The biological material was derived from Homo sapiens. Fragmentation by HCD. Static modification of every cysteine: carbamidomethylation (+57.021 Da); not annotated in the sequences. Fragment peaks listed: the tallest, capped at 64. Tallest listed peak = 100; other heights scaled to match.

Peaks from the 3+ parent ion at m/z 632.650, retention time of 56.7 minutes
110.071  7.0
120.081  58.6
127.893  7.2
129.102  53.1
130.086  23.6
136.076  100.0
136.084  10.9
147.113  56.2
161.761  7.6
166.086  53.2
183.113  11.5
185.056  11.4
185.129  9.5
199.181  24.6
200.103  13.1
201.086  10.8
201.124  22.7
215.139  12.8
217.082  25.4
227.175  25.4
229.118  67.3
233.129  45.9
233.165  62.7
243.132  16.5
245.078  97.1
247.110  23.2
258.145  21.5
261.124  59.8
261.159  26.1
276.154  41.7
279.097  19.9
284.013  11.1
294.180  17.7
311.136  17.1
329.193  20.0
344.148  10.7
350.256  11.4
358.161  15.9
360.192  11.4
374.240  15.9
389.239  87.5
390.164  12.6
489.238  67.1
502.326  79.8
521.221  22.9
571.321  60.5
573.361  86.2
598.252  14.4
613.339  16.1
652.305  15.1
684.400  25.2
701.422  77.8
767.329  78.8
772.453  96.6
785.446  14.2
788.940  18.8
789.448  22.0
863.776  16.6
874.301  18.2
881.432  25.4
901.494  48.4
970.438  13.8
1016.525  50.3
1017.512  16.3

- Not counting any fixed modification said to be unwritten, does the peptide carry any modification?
  Yes, oxidation on M2.

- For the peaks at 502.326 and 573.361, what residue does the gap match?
  Between the peaks lies a gap of 71.035, matching alanine (A), for which the residue mass is 71.037.

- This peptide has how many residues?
  A total of 16 residues.

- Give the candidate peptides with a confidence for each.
  VM[Oxidation]LEYDIDEAQALLEK
ID confidence: 0.99

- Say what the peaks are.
  y1-H2O+ at 129.102; y1-NH3+ at 130.086; imm(Y) at 136.076; y1+ at 147.113; b2-CH4SO+ at 183.113; int. AL at 185.129; int. LL-CO at 199.181; int. AQ at 200.103; int. EA at 201.086; int. DI-CO at 201.124; int. LE-CO at 215.139; int. DE-CO at 217.082; int. LL at 227.175; int. DI at 229.118; int. LE at 243.132; int. DE at 245.078; b2+ at 247.110; y2-H2O+ at 258.145; int. M[Oxidation]L at 261.124; y2+ at 276.154; int. YD at 279.097; int. DID at 344.148; int. IDE at 358.161; b3+ at 360.192; y3+ at 389.239; b4+ at 489.238; y4+ at 502.326; int. LEYD at 521.221; y5+ at 573.361; b5+ at 652.305; y6-NH3+ at 684.400; y6+ at 701.422; b6+ at 767.329; y7+ at 772.453; y8+ at 901.494; y9+ at 1016.525

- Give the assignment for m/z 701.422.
  The peak at m/z 701.422 belongs to y6+, i.e. the last 6 residues (QALLEK), charge 1+.

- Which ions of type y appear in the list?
  y1, y2, y3, y4, y5, y6, y7, y8 and y9.

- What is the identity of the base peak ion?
  Ion imm(Y) is the peak at m/z 136.076: the immonium ion of tyrosine.

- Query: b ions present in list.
  b2, b3, b4, b5 and b6.